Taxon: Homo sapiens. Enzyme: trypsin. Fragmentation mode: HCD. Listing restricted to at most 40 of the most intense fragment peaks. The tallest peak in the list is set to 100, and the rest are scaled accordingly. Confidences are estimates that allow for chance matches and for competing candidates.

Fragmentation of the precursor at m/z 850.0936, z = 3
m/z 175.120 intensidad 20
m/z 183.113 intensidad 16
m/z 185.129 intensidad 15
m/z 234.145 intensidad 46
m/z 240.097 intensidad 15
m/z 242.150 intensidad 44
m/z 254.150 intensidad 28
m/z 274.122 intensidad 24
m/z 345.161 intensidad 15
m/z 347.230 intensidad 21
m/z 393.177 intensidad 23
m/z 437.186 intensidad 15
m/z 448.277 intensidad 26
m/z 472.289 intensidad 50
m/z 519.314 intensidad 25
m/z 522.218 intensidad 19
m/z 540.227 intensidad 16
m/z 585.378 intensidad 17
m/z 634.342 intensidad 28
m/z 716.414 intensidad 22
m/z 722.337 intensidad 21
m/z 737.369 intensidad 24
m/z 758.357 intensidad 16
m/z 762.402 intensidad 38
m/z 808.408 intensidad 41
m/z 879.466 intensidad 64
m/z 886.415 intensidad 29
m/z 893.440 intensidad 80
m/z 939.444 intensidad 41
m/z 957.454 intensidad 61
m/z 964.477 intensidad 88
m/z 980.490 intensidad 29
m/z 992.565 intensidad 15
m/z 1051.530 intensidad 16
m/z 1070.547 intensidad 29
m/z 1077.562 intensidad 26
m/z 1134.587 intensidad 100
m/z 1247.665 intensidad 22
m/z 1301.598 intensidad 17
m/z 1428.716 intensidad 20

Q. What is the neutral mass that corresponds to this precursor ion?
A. Computed: 2547.259 Da. Method: (m/z − 1.00728) × 3.

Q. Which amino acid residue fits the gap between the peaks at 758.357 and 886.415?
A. Delta = 128.058; match: glutamine (Q) (residue mass 128.059).

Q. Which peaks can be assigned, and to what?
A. y2 +SK = 234.145, y3 +L = 347.230, y4 +T = 448.277, y5 +A = 519.314, y6 +D = 634.342, y7 +Q = 762.402, y8 +M = 893.440, y9 +A = 964.477, y10 +L = 1077.562, y11 +G = 1134.587, y12 +L = 1247.665, b7 = 758.357, b8 +Q = 886.415, b9 +A = 957.454, b10 +L = 1070.547, b12 +C(cam)A = 1301.598, y20-H2O²⁺ = 1051.530, b5-H2O = 540.227, b9-H2O = 939.444, int(AL) = 185.129, int(LQ) = 242.150, int(LC(cam)) = 274.122, int(ALC(cam)) = 345.161

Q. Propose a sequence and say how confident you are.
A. EPTTESLQALC(cam)ALGLAMQDATLSK 0.99

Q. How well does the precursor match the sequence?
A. The m/z should be 850.0926 in theory, so the error is +1.1 ppm.

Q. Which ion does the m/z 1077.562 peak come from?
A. That peak, m/z 1077.562, is y10: the last 10 residues (LAMQDATLSK), charge 1+.

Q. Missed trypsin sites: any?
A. There are none.

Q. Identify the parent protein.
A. Superkiller complex protein 3 (SKIC3, Q6PGP7), residues 1119 to 1142.